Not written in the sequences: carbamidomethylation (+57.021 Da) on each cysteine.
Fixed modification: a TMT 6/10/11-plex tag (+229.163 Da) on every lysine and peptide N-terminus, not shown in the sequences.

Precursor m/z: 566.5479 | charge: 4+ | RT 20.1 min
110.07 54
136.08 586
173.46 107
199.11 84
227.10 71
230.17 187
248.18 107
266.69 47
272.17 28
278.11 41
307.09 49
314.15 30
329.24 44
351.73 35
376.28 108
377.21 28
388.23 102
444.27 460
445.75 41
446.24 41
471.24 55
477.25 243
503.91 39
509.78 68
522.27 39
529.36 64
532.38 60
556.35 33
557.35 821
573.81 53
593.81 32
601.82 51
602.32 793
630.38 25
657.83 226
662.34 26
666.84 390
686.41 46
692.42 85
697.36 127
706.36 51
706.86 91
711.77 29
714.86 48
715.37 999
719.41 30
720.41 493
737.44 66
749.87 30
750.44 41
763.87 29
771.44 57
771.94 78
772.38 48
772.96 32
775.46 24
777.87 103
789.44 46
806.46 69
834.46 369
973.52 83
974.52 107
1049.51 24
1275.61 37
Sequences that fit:
* VDLYNPEGQQDQDRK, probability 0.99
Elemental formula: C91[13C]8H157N25[15N]2O33
Theoretical neutral mass: 2262.1646 Da
Precursor error: -0.9 ppm
Backbone bonds with an ion: 13 of 14
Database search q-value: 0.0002
Protein: A-kinase anchor protein 4 (AKAP4, Q5JQC9)
Location: 26-40
Measured neutral mass: 2262.162 Da
Residues the ladder does not order: Q12-D13
Peak assignments:
  376.28 y1
  532.38 y2
  266.69 y2(2+)
  775.46 y4
  388.23 y4(2+)
  445.75 y5(2+)
  509.78 y6(2+)
  573.81 y7(2+)
  602.32 y8(2+)
  666.84 y9(2+)
  715.37 y10(2+)
  477.25 y10(3+)
  329.24 b1
  444.27 b2
  557.35 b3
  720.41 b4
  834.46 b5
  630.38 y3-NH3
  593.81 y8-NH3(2+)
  657.83 y9-H2O(2+)
  706.36 y10-H2O(2+)
  706.86 y10-NH3(2+)
  763.87 y11-NH3(2+)
  529.36 a3
  692.42 a4
  806.46 a5
  199.11 internal-PE-CO
  227.10 internal-PE
  278.11 internal-YN
  314.15 internal-GQQ
  136.08 imm(Y)
  230.17 cleaved tag

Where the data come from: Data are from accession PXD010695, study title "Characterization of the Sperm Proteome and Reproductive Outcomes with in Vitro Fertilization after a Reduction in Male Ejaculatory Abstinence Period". The sample comes from Homo sapiens. Sample details: material: sperm from semen; clinical group: normal. Protease used: trypsin. Spectra were recorded on Orbitrap Fusion using HCD fragmentation.